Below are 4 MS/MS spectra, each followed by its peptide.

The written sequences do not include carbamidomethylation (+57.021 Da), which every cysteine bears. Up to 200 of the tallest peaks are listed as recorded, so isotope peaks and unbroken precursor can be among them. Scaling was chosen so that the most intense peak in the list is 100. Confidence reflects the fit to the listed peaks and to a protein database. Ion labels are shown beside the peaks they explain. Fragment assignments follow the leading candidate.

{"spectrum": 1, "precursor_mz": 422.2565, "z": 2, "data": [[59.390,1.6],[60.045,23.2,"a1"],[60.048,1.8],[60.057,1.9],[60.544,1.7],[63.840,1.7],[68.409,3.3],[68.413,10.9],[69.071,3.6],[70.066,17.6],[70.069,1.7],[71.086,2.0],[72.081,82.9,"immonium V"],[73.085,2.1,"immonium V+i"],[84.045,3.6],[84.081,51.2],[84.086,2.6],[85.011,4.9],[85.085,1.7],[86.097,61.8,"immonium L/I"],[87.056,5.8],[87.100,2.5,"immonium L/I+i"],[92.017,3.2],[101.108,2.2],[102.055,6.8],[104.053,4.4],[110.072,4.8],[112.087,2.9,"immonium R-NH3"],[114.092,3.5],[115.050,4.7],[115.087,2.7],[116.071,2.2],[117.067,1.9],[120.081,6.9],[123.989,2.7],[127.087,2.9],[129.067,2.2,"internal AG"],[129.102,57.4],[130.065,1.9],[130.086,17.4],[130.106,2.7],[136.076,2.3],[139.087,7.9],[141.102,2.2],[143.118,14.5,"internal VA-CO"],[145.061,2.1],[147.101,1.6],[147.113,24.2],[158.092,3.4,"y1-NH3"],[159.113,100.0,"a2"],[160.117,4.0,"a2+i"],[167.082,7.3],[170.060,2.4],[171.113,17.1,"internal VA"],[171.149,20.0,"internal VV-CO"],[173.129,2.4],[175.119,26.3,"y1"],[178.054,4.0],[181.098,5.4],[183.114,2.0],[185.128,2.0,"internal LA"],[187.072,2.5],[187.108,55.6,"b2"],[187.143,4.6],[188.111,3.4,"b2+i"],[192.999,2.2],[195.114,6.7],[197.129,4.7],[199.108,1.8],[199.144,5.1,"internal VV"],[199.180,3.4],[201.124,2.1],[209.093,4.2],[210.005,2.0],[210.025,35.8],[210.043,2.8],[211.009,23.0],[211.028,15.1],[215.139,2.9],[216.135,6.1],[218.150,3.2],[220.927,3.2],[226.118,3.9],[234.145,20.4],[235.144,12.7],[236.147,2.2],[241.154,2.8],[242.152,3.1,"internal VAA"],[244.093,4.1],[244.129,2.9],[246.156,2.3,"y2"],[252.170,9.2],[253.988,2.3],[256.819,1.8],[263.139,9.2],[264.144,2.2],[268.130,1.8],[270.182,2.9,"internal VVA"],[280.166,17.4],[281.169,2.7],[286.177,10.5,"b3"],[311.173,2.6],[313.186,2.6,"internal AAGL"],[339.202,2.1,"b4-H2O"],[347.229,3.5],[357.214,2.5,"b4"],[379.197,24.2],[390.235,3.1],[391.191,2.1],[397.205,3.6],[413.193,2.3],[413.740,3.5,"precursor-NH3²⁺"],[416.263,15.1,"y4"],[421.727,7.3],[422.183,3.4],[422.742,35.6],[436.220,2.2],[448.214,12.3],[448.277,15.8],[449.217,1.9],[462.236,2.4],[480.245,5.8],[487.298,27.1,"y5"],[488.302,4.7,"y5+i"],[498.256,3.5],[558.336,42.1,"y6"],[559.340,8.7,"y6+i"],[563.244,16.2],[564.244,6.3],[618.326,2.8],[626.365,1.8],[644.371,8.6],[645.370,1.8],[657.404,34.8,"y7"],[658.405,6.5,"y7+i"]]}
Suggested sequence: SVVAAGLAR - firm, 99%
Precursor mass error: +1.2 ppm; Bond coverage: 6 of 8; Species: Arabidopsis thaliana; Residues the ladder does not order: S1-V2, G6-L7

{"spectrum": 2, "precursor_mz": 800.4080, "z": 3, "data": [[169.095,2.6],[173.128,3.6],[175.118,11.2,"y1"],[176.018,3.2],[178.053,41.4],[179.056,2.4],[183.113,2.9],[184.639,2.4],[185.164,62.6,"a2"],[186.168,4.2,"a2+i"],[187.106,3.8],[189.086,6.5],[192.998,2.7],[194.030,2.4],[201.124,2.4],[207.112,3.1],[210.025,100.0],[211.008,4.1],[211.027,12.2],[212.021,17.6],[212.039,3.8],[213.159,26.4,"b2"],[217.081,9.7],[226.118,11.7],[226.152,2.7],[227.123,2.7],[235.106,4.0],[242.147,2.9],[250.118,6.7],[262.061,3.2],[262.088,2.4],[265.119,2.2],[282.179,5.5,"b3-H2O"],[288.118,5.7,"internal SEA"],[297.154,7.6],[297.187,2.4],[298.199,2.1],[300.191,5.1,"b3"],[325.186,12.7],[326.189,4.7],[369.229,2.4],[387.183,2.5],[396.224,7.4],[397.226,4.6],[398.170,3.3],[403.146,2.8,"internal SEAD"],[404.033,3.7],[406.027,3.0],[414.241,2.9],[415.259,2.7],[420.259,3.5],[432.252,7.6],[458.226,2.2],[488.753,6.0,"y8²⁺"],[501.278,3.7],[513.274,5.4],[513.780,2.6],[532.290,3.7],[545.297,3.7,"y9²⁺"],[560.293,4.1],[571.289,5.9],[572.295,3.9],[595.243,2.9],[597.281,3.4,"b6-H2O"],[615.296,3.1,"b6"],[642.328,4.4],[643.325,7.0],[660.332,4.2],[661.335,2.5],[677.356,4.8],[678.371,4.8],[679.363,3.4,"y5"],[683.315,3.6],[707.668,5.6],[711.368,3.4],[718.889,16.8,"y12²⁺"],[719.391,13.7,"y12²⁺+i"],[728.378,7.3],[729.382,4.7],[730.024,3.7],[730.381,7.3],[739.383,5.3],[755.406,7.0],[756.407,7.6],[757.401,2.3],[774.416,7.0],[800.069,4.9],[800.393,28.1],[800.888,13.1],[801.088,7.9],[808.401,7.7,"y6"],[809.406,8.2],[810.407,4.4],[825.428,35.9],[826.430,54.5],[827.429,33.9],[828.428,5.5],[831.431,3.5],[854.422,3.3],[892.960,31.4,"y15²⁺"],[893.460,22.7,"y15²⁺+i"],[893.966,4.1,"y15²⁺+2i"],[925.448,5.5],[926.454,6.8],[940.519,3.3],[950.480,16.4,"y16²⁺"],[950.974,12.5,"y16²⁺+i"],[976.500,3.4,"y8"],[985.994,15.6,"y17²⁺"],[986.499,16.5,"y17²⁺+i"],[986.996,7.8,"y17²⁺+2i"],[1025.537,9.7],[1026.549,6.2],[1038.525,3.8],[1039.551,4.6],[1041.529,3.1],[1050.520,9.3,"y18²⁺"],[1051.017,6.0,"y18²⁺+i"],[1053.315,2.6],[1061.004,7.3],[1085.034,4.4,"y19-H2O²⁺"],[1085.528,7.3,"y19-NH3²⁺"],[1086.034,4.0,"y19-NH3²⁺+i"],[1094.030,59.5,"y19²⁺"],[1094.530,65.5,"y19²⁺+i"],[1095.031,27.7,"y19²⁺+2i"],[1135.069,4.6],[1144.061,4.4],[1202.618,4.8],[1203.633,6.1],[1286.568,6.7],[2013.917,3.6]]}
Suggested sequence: IVSEADGYQPHLIAPEQGYRR - firm, 99%
Precursor mass error: -0.3 ppm; Bond coverage: 11 of 20; Residues the ladder does not order: I1-V2, G7-Q9, P10-L12, A14-P15, Q17-R20

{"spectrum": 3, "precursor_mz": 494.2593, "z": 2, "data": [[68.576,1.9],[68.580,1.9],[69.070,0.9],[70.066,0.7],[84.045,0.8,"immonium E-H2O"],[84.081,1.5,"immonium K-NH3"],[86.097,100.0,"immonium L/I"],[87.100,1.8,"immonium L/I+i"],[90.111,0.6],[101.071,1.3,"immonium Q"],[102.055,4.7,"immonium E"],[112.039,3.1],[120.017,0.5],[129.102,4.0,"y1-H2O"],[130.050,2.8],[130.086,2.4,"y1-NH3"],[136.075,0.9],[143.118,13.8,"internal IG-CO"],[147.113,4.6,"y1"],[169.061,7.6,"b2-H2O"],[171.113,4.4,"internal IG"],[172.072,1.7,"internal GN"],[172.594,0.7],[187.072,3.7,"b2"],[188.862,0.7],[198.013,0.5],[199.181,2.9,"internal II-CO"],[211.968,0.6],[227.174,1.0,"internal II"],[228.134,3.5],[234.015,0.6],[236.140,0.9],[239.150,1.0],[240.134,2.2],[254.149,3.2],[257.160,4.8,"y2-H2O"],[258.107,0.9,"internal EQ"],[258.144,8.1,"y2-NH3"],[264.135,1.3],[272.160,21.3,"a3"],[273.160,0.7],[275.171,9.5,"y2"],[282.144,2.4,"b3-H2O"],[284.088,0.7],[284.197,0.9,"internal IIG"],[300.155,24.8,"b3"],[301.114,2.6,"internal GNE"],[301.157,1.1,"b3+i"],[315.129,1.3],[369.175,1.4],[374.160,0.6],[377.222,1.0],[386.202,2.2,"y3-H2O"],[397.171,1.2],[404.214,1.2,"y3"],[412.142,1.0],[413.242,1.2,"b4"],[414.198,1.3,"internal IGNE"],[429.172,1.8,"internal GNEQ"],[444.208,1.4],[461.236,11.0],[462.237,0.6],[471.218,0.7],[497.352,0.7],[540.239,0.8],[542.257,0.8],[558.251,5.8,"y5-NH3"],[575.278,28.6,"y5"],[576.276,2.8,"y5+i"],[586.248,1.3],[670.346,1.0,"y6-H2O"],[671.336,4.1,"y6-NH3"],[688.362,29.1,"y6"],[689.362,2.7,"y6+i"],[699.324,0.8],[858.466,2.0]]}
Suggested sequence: DAIIGNEQK - good, 95%
Precursor mass error: +0.8 ppm; Bond coverage: 6 of 8; Species: Arabidopsis thaliana; Residues the ladder does not order: D1-A2, G5-N6

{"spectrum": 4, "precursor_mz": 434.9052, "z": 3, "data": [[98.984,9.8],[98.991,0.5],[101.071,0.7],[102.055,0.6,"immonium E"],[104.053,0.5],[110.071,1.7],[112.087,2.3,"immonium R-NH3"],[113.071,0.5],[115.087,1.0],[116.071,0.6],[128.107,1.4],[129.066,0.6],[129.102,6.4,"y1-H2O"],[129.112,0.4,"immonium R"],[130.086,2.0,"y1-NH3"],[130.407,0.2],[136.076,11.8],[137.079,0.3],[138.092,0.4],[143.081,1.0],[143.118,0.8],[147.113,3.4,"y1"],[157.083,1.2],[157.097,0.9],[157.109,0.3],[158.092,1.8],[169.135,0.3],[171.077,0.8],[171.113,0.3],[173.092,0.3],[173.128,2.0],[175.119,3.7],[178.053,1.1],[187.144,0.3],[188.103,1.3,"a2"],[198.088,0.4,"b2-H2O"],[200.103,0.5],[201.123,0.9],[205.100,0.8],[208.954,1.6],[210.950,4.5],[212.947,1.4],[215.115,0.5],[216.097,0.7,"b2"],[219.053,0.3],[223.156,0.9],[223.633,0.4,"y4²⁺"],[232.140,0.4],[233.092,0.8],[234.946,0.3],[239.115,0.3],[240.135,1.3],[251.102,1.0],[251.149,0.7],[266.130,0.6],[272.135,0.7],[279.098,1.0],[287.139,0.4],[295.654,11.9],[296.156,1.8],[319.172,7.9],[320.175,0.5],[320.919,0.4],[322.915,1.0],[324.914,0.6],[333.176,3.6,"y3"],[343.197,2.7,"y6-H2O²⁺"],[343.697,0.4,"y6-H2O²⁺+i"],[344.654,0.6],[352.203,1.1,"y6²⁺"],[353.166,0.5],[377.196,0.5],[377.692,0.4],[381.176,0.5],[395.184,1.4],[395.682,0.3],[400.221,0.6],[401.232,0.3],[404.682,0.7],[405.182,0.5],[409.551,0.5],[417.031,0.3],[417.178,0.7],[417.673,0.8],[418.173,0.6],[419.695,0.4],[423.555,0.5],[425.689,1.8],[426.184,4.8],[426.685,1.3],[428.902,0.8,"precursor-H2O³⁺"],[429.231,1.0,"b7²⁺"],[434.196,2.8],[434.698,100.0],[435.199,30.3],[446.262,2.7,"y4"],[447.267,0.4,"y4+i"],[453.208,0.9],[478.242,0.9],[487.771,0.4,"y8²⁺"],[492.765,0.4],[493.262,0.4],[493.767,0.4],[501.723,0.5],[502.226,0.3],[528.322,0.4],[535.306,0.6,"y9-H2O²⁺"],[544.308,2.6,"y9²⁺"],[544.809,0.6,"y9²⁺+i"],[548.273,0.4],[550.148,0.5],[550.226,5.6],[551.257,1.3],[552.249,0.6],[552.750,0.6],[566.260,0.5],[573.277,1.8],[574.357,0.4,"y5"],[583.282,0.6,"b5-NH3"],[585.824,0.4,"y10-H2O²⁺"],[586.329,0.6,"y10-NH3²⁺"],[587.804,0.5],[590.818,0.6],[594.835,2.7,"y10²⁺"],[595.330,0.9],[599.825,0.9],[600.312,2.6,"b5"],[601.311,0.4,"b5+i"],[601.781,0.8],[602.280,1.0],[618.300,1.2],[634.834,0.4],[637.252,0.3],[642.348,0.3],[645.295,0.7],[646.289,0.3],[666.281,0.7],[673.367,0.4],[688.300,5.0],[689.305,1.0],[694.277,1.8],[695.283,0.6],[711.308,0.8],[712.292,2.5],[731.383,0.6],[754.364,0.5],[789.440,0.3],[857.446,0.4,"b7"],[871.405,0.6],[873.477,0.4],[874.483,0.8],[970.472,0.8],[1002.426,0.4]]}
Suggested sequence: NTIRDEKIGEK - firm, 99%
Precursor mass error: -0.1 ppm; Bond coverage: 8 of 10; Residues the ladder does not order: R4-D5, G9-E10

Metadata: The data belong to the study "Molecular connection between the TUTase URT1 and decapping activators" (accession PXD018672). The sample was prepared from Arabidopsis thaliana. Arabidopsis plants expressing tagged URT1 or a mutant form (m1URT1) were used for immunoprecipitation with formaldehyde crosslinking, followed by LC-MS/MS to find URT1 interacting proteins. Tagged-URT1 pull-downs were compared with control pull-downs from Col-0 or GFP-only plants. The proteins underwent trypsin digestion.